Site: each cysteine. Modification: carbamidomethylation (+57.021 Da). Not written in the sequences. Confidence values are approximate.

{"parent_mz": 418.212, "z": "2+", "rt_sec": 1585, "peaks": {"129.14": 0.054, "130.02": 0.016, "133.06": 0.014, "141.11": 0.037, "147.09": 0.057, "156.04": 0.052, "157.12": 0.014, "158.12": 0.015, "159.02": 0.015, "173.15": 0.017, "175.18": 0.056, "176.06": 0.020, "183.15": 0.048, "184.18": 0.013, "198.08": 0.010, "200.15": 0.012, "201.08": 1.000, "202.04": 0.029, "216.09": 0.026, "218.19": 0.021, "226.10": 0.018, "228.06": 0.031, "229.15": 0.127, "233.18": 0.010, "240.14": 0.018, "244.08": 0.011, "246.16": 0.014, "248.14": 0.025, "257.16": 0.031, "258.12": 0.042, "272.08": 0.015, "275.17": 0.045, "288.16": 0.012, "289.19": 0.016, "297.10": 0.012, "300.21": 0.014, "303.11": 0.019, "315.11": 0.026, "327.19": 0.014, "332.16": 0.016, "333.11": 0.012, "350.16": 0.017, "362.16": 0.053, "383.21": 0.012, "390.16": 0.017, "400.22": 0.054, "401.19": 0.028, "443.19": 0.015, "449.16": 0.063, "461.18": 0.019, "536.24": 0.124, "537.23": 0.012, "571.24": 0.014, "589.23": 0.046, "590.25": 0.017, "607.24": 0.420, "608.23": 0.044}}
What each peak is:
* 147.09 = y1
* 275.17 = y2
* 362.16 = y3
* 449.16 = y4
* 536.24 = y5
* 607.24 = y6
* 229.15 = b2
* 129.14 = y1-H2O
* 257.16 = y2-H2O
* 258.12 = y2-NH3
* 589.23 = y6-H2O
* 201.08 = a2
* 537.23 = y5 M+1
* 608.23 = y6 M+1
Peptide: DIASSSQK
Conf.: 99%
Monoisotopic mass: 834.4083 Da; Share of listed intensity explained: 70%; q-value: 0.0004; Order not shown by the fragments: D1-I2

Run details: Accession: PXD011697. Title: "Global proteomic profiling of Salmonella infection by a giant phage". Sample organism: Salmonella phage SPN3US. Recorded for this sample: material: cells; medium: M9CA medium with glucose. Cleavage enzyme: trypsin. Acquisition was done on Orbitrap Fusion Lumos. MS2 resolution: low (0.5 m/z tolerance).